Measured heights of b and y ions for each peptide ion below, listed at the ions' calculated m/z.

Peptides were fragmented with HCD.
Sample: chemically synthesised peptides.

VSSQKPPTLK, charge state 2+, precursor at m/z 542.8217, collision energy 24
147.113: 28 y1
187.108: 24 b2
260.197: 9 y2
402.198: 18 b4
406.255: 9 y7^2
449.771: 81 y8^2
458.297: 4 y4
493.287: 96 y9^2
530.293: 20 b5
555.350: 100 y5
683.445: 38 y6
811.504: 14 y7
825.446: 8 b8
898.536: 30 y8
938.531: 23 b9
985.568: 8 y9

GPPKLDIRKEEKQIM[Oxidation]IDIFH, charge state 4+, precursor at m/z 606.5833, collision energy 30
155.081: 22 b2
156.077: 40 y1
252.134: 2 b3
303.145: 7 y2
380.229: 2 b4
416.229: 5 y3
452.733: 2 y7^2
493.313: 1 b5
507.291: 2 b13^3
531.256: 3 y4
544.986: 3 b14^3
568.303: 6 y13^3
580.810: 2 y9^2
593.998: 5 b15^3
605.998: 100 y14^3
608.340: 51 b6
631.692: 2 b16^3
632.356: 2 b11^2
644.340: 7 y5
645.332: 3 y10^2
670.035: 10 b17^3
682.035: 6 y16^3
696.404: 3 b12^2
707.729: 7 b18^3
724.733: 9 y17^3
756.752: 6 b19^3
757.084: 98 y18^3
760.433: 2 b13^2
773.900: 2 y12^2
791.376: 6 y6
890.493: 1 b15^2
904.460: 2 y7
908.493: 2 y14^2
966.006: 1 y15^2
1022.548: 2 y16^2
1061.090: 2 b18^2

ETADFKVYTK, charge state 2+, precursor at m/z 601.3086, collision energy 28
147.113: 48 y1
231.098: 28 b2
248.160: 41 y2
302.135: 3 b3
393.231: 35 y6^2
411.224: 47 y3
417.162: 9 b4
450.745: 16 y7^2
486.263: 65 y8^2
510.292: 38 y4
536.787: 63 y9^2
564.230: 6 b5
638.387: 37 y5
692.325: 5 b6
785.456: 65 y6
791.393: 16 b7
900.483: 61 y7
954.457: 12 b8
971.520: 100 y8
1055.504: 13 b9
1072.567: 8 y9

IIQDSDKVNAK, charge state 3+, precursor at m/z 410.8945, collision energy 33
147.113: 54 y1
216.134: 2 y4^2
218.150: 40 y2
227.175: 19 b2
280.182: 6 y5^2
332.193: 52 y3
337.695: 8 y6^2
381.211: 27 y7^2
431.261: 44 y4
438.725: 23 y8^2
502.754: 40 y9^2
559.296: 25 y10^2
559.356: 25 y5
674.383: 19 y6
761.415: 50 y7
876.442: 100 y8
1004.501: 15 y9

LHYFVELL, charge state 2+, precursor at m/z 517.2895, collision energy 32
132.102: 67 y1
245.186: 36 y2
251.150: 41 b2
414.214: 60 b3
460.747: 9 y7^2
561.282: 41 b4
620.365: 5 y5
660.350: 41 b5
789.393: 100 b6
902.477: 16 b7
920.488: 6 y7

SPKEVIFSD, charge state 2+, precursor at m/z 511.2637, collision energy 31
134.045: 26 y1
185.092: 6 b2
221.077: 100 y2
313.187: 4 b3
327.695: 2 b6^2
368.145: 14 y3
401.229: 3 b7^2
442.230: 11 b4
444.745: 5 b8^2
467.748: 2 y8^2
541.298: 34 b5
654.382: 76 b6
801.451: 42 b7
837.435: 2 y7
888.483: 3 b8